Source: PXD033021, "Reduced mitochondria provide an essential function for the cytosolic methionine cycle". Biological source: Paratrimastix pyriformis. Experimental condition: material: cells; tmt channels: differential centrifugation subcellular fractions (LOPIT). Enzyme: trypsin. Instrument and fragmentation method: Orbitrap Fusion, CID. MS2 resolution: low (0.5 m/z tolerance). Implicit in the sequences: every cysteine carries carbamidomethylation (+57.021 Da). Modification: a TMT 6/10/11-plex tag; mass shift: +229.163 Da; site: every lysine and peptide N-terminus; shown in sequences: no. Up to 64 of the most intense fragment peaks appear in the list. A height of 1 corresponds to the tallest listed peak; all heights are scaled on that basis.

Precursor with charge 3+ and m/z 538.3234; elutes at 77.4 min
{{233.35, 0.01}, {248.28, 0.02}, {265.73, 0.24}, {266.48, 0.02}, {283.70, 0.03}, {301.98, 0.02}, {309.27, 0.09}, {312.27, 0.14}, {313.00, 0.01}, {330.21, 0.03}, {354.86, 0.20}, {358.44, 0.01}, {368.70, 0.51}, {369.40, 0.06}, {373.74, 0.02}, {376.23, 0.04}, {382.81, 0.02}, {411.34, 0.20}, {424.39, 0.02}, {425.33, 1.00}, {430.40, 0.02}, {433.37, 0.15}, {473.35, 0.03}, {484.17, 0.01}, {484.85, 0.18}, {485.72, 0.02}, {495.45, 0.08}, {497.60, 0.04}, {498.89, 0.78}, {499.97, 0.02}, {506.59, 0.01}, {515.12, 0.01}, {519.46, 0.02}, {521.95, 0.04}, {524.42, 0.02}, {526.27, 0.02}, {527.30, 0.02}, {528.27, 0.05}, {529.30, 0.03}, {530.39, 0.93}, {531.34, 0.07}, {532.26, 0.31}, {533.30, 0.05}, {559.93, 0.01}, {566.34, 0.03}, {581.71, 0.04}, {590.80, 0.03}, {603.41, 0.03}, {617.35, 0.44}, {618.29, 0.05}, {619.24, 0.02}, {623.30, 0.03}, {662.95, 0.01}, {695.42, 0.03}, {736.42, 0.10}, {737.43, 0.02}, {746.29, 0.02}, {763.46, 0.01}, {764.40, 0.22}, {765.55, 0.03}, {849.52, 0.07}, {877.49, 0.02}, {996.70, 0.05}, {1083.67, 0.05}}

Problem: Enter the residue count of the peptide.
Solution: 11 amino acid residues.

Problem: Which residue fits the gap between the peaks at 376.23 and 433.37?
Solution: Here the gap is 57.14, a match for glycine (G) with its residue mass of 57.02.

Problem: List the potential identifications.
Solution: {"QHAGLLFSPGK": 0.99}

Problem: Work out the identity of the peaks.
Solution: 376.23 y1 +K; 433.37 y2 +G; 530.39 y3 +P; 265.73 y3^2; 617.35 y4 +S; 309.27 y4^2; 764.40 y5 +F; 382.81 y5^2; 877.49 y6 +L; 495.45 b2 +QH; 566.34 b3 +A; 283.70 b3^2; 623.30 b4 +G; 312.27 b4^2; 736.42 b5 +L; 368.70 b5^2; 849.52 b6 +L; 425.33 b6^2; 996.70 b7 +F; 498.89 b7^2; 1083.67 b8 +S; 590.80 b9^2 +P; 330.21 a1; 532.26 precursor-H2O^3; 531.34 y3+i; 618.29 y4+i; 737.43 b5+i; 765.55 y5+i

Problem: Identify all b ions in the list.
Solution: b2, b3, b4, b5, b6, b7, b8 and b9.